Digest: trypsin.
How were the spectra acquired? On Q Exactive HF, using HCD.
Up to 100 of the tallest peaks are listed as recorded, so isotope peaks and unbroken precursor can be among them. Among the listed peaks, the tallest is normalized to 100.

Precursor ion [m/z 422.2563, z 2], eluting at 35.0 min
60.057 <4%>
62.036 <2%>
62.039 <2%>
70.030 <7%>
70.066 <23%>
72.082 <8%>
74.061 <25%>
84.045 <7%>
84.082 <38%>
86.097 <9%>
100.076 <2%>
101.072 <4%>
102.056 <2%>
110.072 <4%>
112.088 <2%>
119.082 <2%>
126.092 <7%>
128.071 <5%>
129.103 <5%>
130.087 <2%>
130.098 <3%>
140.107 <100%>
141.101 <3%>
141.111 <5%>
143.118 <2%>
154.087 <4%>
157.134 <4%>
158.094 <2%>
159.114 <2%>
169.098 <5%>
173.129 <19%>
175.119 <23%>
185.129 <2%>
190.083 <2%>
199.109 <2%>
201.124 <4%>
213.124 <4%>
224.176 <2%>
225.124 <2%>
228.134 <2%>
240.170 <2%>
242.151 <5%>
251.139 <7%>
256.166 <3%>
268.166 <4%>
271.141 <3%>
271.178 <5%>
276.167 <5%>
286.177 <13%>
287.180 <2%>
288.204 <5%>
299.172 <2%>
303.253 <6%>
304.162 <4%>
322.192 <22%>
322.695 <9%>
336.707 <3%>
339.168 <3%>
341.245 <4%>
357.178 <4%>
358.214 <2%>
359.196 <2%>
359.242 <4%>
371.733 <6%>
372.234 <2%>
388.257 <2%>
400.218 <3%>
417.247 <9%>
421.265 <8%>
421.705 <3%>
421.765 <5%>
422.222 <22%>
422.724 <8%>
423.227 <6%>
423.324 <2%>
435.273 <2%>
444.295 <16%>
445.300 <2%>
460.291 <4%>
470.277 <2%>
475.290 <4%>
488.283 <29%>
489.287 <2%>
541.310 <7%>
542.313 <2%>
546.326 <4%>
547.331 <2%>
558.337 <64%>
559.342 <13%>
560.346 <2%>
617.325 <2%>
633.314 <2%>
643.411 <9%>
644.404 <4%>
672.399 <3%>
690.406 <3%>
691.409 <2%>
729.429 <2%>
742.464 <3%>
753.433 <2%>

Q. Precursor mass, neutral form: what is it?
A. From (m/z − 1.00728) × 2 we get 842.498 Da.

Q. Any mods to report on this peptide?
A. Yes. Present: propionylation on K2.

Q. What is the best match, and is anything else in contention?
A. TK(prop)NGVIR (90%)

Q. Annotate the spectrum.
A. 72.082 imm V; 74.061 a1; 86.097 imm L/I; 112.088 imm R-NH3; 158.094 y1-NH3; 175.119 y1; 268.166 b2-H2O; 271.141 int NGV; 271.178 y2-NH3; 286.177 b2; 287.180 b2 isotope; 288.204 y2; 371.733 y6++; 372.234 y6++ isotope; 400.218 b3; 444.295 y4; 445.300 y4 isotope; 541.310 y5-NH3; 542.313 y5-NH3 isotope; 558.337 y5; 559.342 y5 isotope; 560.346 y5 2nd isotope; 742.464 y6

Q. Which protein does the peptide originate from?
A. Mitogen-activated protein kinase 8 (MAPK8, P45983), residues 367 to 373.

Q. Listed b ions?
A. b2 and b3.

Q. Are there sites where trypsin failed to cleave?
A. There are none.